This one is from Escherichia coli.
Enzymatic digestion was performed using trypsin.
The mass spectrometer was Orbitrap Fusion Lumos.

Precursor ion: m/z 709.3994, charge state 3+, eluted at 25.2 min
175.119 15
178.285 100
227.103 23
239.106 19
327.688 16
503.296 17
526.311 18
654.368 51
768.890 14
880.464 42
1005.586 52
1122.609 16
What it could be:
* RQLQQPEIQPNAAHLALAK	60%
Measured neutral mass: 2125.176 Da
Annotation:
* 227.103 = internal PE
* 327.688 = b5^2
* 503.296 = y10^2
* 526.311 = b4
* 654.368 = b5
* 880.464 = b7
* 1005.586 = y10